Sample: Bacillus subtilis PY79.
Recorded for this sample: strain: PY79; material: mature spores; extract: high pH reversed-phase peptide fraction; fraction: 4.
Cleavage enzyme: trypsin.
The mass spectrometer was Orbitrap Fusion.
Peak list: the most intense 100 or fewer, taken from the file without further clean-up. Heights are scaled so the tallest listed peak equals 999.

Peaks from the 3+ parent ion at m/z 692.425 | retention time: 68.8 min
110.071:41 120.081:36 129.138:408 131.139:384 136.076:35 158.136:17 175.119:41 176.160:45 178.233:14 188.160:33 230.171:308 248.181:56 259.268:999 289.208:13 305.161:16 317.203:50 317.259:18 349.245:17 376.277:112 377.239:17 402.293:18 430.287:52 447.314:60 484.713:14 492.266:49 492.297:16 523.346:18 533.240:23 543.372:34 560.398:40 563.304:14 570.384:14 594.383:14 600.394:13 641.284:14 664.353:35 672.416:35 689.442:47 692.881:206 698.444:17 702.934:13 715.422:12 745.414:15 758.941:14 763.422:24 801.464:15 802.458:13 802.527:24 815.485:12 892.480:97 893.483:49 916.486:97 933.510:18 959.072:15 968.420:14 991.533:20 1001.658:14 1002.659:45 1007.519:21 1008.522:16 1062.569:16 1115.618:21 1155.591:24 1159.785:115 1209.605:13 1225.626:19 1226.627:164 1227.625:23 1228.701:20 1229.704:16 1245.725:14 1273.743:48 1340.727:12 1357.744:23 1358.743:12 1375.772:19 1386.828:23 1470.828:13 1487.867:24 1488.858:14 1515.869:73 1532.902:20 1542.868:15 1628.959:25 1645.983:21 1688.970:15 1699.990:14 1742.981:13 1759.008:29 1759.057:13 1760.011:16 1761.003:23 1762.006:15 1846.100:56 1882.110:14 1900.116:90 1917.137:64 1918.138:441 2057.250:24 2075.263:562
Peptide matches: {"(tmt)-SLLEEDK(tmt)IELAK(tmt)": 0.99}
Formula: C85[13C]12H166N17[15N]3O28; Matched intensity: 43%; Cleavages seen: 11 of 11; Protein: Phosphoglycerate kinase (pgk, P40924); Species: Bacillus subtilis; Order not shown by the fragments: none
Ions assigned: 376.277 y1+, 447.314 y2+, 560.398 y3+, 689.442 y4+, 802.527 y5+, 1159.785 y6+, 1532.902 y9+, 1645.983 y10+, 1759.057 y11+, 317.203 b1+, 430.287 b2+, 543.372 b3+, 672.416 b4+, 801.464 b5+, 916.486 b6+, 1273.743 b7+, 1386.828 b8+, 1515.869 b9+, 1628.959 b10+, 1699.990 b11+, 289.208 a1+, 402.293 a2+, 1487.867 a9+, 2075.263 p+, 230.171 cleaved tag, 129.138 reporter ion, 131.139 reporter ion, 1488.858 a9+ M+1
Likely interfering peptide: (tmt)-FDATVEVAFR (2+, m/z 692.38): 175.119 y1+, 492.266 b2+, 492.297 y4+, 563.304 b3+, 664.353 b4+, 763.422 b5+, 991.533 b7+, 1007.519 y9+, 1062.569 b8+